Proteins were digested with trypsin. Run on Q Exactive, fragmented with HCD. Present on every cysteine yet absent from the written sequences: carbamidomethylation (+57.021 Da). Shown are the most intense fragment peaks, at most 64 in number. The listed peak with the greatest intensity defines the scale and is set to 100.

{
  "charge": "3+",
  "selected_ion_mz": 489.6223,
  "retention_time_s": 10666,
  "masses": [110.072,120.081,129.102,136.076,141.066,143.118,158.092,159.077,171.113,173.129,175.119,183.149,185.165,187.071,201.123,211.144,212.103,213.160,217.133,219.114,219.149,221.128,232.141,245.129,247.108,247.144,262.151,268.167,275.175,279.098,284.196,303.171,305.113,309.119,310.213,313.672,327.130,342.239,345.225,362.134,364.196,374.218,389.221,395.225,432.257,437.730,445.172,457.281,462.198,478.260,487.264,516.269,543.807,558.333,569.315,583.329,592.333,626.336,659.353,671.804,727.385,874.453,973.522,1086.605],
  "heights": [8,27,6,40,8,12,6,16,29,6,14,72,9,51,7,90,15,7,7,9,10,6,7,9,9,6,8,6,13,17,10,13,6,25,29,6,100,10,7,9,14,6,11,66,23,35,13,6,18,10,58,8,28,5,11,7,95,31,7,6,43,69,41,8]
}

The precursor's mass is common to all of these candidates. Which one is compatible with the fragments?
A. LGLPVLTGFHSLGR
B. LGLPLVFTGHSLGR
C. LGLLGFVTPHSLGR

B

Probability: 99%
Labelled peaks: y1 175.119, y2 232.141, y3 345.225, y4 432.257, y5 569.315, y6 626.336, y6 2+ 313.672, y7 727.385, y7 2+ 364.196, y8 874.453, y8 2+ 437.730, y9 973.522, y9 2+ 487.264, y10 1086.605, y10 2+ 543.807, y11 2+ 592.333, y11 3+ 395.225, b2 171.113, b3 284.196, y1-NH3 158.092, y9-H2O 2+ 478.260, y11-H2O 2+ 583.329, a2 143.118, internal TG-H2O 141.066, internal TG 159.077, internal SL-CO 173.129, internal LP-CO 183.149, internal LV-CO 185.165, internal SL 201.123, internal LP 211.144, internal LV 213.160, internal VF-CO 219.149, internal VF 247.144, internal GLP 268.167, internal PLV 310.213, internal PLVF 457.281, immonium H 110.072, immonium F 120.081